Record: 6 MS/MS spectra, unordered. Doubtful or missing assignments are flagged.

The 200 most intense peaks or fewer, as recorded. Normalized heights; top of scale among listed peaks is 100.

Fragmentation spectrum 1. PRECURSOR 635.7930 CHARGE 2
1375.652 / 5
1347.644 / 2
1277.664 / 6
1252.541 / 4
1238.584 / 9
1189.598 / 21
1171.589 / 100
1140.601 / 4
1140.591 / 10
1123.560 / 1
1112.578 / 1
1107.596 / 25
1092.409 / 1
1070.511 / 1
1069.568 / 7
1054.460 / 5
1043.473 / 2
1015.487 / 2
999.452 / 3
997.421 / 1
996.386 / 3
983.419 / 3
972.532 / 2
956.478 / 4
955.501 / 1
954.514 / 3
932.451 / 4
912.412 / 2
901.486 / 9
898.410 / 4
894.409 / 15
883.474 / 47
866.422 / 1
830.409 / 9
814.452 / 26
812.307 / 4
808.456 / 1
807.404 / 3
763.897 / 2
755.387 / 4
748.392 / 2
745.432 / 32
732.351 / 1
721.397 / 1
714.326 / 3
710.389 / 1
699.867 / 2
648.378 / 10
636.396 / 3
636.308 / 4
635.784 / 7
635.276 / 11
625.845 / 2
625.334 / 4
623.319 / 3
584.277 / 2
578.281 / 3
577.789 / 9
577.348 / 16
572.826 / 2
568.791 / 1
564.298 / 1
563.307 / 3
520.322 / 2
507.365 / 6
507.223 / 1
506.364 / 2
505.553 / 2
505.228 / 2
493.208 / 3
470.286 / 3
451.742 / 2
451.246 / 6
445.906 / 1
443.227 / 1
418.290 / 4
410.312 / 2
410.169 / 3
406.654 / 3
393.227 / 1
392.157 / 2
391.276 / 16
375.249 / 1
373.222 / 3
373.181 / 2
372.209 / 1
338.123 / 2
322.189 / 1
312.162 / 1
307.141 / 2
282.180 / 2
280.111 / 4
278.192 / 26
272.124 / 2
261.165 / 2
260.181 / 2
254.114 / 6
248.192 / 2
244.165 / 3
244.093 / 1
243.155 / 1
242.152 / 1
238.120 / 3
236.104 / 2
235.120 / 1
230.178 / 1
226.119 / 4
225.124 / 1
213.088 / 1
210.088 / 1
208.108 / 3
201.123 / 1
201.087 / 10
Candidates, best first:
1. EAASS[Phospho]PAGEPLR[Label:13C(6)] [0.85]
2. EAASS[Phospho]PAGELPR[Label:13C(6)] [0.10]
These differ by one swap of neighbours.
Chemical formula: C43[13C]6H82N15O22P
Monoisotopic mass: 1269.5698 Da
Precursor error: +1.3 ppm
Share of listed intensity explained: 26%
Bond coverage: 8 of 11
Protein's organism: Homo sapiens
Annotation for the first candidate: 201.09 b2+ | 226.12 internal PAG | 254.11 b3-H2O+ | 272.12 b3+ | 373.22 y7++ | 391.28 y3+ | 451.25 y9-H3PO4++ | 520.32 y4+ | 577.35 y5+ | 648.38 y6+ | 745.43 y7+ | 814.45 y8-H3PO4+ | 894.41 y8-H2O+ | 901.49 y9-H3PO4+ | 912.41 y8+ | 972.53 y10-H3PO4+ | 999.45 y9+ | 1070.51 y10+

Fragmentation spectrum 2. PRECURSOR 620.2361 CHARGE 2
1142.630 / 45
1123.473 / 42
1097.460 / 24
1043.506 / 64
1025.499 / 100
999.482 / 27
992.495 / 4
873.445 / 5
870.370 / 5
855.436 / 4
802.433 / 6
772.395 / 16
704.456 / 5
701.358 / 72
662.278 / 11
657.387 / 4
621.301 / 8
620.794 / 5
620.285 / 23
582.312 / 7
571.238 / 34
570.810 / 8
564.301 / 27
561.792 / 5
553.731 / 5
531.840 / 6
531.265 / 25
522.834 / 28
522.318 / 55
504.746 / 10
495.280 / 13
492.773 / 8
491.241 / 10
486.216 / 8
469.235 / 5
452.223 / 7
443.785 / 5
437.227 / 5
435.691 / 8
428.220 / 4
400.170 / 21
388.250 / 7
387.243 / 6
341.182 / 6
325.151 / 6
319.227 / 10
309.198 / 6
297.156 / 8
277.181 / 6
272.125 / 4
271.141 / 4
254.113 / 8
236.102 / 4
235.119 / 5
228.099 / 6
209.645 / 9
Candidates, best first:
1. S[Phospho]TTAHS[Phospho]WQR[Label:13C(6)] [0.65]
2. ST[Phospho]TAHS[Phospho]WQR[Label:13C(6)] [0.35]
These differ only in where the modification sits.
Protein's organism: Homo sapiens
Annotation for the first candidate: 272.13 b3-H3PO4+ | 309.20 y2+ | 400.17 y5++ | 435.69 y6++ | 437.23 y7-H3PO4++ | 486.22 y7++ | 495.28 y3+ | 564.30 y4-H3PO4+ | 571.24 parent-H3PO4++ | 662.28 y4+ | 701.36 y5-H3PO4+ | 772.40 y6-H3PO4+ | 870.37 y6+ | 873.45 y7-H3PO4+

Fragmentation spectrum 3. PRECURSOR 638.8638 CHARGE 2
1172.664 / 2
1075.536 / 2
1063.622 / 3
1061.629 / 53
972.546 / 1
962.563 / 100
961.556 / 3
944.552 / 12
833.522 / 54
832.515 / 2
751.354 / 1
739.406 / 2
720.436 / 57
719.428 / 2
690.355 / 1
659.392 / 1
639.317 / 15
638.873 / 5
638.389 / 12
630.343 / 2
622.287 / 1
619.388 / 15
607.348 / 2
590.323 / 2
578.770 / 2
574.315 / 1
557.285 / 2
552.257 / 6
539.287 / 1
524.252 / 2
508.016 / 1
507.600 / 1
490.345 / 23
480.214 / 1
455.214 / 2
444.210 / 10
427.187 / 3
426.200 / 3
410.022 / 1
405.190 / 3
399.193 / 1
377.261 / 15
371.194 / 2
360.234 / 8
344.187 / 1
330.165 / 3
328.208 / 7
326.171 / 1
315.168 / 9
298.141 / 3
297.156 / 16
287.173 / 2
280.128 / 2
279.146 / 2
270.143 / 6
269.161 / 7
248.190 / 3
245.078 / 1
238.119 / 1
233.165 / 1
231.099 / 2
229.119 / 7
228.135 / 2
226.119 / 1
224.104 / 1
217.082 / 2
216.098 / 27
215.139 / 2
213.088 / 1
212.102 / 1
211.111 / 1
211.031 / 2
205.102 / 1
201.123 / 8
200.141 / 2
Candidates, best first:
1. NTVEITELPVR[Label:13C(6)] [0.99]
Chemical formula: C49[13C]6H95N15O19
Monoisotopic mass: 1275.7130 Da
Precursor error: +0.0 ppm
Share of listed intensity explained: 77%
Bond coverage: 7 of 10
Protein's organism: Homo sapiens
Annotation: 201.12 internal TV | 213.09 internal TE-H2O | 215.14 internal IT | 216.10 b2+ | 229.12 internal VE | 231.10 internal TE | 287.17 a3+ | 297.16 b3-H2O+ | 298.14 b3-NH3+ | 315.17 b3+ | 330.17 internal TVE | 360.23 y3-NH3+ | 377.26 y3+ | 426.20 b4-H2O+ | 427.19 b4-NH3+ | 444.21 b4+ | 490.35 y4+ | 539.29 b5-H2O+ | 619.39 y5+ | 720.44 y6+ | 833.52 y7+ | 944.55 y8-H2O+ | 962.56 y8+ | 1061.63 y9+

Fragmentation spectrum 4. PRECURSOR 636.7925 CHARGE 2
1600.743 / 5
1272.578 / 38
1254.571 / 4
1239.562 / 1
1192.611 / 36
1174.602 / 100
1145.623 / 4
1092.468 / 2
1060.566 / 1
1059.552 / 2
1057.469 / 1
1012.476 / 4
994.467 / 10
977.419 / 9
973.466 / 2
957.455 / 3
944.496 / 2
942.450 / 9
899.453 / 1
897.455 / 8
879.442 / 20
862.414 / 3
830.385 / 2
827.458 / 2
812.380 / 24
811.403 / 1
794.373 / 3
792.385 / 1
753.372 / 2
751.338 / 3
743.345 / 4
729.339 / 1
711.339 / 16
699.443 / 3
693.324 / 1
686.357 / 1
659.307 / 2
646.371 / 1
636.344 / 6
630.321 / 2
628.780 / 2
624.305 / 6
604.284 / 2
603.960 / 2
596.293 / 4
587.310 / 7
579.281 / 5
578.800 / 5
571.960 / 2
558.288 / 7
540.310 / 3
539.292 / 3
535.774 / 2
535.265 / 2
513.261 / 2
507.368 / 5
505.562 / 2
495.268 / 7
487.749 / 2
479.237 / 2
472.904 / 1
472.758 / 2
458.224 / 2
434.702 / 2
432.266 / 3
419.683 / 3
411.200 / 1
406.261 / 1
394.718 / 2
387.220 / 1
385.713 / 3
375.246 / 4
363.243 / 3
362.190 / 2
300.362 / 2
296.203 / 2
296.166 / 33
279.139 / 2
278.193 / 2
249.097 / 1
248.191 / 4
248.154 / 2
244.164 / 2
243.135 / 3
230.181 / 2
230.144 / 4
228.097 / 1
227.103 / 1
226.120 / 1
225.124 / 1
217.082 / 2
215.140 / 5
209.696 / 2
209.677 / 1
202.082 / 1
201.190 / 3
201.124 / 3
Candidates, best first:
1. SIR[Label:13C(6)]S[Phospho]FANDDR[Label:13C(6)] [0.95]
Chemical formula: C36[13C]12H78N17O21P
Monoisotopic mass: 1271.5698 Da
Precursor error: +0.5 ppm
Share of listed intensity explained: 25%
Bond coverage: 4 of 9
Protein's organism: Homo sapiens
Annotation: 201.12 b2+ | 279.14 y2-NH3+ | 296.17 y2+ | 363.24 b3+ | 432.27 b4-H3PO4+ | 487.75 y8-H3PO4++ | 659.31 b5-H2O+ | 743.35 y6+ | 879.44 b8-H3PO4+ | 977.42 b8+ | 994.47 b9-H3PO4+ | 1272.58 parent+

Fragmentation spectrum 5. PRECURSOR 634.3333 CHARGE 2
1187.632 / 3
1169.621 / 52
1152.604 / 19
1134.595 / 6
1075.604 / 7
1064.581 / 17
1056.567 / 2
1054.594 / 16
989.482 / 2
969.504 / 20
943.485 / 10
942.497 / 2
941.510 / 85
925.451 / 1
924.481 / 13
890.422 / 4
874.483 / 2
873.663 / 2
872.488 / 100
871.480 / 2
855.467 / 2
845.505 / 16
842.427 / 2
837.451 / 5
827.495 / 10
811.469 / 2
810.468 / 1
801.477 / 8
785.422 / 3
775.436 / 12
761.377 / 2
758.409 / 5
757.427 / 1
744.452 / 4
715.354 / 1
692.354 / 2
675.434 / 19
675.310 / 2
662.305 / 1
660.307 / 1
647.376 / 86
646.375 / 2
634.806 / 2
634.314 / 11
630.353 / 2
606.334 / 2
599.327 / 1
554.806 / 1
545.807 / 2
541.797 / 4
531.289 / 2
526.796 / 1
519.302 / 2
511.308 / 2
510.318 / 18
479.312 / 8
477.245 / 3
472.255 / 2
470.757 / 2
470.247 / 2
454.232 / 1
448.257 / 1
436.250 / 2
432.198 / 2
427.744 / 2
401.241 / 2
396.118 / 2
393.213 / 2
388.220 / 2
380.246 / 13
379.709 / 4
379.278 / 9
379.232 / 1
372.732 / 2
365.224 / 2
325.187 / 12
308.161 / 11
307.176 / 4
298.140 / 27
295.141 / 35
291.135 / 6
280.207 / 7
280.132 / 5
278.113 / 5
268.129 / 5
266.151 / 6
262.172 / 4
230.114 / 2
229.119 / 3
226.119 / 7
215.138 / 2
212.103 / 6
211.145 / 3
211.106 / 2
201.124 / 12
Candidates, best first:
1. NPITS[Phospho]PVVTQK[Label:2H(4)] [0.90]
Chemical formula: C52H87[2H]4N14O20P
Monoisotopic mass: 1266.6523 Da
Precursor error: -0.2 ppm
Share of listed intensity explained: 14%
Bond coverage: 7 of 10
Protein's organism: Homo sapiens
Annotation: 212.10 b2+ | 262.17 y2-NH3+ | 307.18 b3-H2O+ | 308.16 b3-NH3+ | 325.19 b3+ | 372.73 y7-H3PO4++ | 380.25 y3+ | 479.31 y4+ | 675.43 y6+ | 744.45 y7-H3PO4+ | 842.43 y7+ | 845.51 y8-H3PO4+ | 943.49 y8+ | 989.48 b9+ | 1056.57 y9+

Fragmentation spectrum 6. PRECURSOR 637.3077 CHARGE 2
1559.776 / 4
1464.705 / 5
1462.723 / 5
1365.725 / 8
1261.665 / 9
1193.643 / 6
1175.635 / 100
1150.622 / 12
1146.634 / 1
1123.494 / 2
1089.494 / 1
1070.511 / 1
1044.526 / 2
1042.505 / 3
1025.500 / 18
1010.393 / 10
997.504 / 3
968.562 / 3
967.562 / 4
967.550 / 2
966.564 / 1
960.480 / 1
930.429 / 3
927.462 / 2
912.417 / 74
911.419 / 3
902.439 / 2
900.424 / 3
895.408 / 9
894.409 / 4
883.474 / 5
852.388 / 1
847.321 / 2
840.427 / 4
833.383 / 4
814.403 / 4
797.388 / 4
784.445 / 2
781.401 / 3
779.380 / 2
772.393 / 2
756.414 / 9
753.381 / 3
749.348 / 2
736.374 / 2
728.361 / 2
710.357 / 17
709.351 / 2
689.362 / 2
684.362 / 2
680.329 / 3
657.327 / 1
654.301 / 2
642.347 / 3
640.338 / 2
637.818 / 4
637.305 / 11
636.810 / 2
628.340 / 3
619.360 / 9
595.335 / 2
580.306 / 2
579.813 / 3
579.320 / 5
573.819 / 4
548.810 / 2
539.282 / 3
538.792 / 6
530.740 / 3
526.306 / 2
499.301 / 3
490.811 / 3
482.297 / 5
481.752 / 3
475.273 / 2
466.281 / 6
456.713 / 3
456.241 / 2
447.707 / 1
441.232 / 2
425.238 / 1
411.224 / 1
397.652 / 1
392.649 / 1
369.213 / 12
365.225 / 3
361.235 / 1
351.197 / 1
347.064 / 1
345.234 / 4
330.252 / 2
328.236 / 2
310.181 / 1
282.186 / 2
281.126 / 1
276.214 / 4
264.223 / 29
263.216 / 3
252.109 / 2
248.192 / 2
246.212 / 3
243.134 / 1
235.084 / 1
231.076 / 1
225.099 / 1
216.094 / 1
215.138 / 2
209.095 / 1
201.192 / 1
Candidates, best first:
1. R[Label:13C(6)]LSYS[Phospho]DSDLK[Label:2H(4)] [0.90]
2. R[Label:13C(6)]LS[Phospho]YSDSDLK[Label:2H(4)] [0.05]
These differ only in where the modification sits.
Chemical formula: C44[13C]6H79[2H]4N14O22P
Monoisotopic mass: 1272.5996 Da
Precursor error: +1.0 ppm
Share of listed intensity explained: 34%
Bond coverage: 4 of 9
Protein's organism: Homo sapiens
Annotation for the first candidate: 246.21 y2-H2O+ | 264.22 y2+ | 276.21 b2+ | 345.23 b3-H2O+ | 361.24 y3-H2O+ | 456.71 b8-H3PO4++ | 466.28 y4+ | 526.31 b4+ | 595.34 b5-H3PO4+ | 637.31 parent++ | 710.36 b6-H3PO4+ | 797.39 b7-H3PO4+ | 900.42 y8-H3PO4+ | 912.42 b8-H3PO4+ | 1010.39 b8+ | 1025.50 b9-H3PO4+

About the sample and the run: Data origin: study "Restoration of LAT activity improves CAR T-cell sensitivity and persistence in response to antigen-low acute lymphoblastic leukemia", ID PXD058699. The specimen is from Homo sapiens. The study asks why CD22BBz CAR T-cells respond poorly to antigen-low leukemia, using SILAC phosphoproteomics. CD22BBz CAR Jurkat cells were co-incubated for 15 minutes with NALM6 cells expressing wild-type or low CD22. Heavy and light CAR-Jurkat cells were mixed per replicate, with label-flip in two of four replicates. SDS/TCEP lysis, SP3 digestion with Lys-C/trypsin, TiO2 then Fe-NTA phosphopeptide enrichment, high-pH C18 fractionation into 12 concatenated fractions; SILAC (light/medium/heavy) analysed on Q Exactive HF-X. Digestion protease: trypsin. Acquisition was done on Q Exactive HF-X. Multiply charged fragments may be listed at their singly charged m/z, since the data were charge-deconvoluted.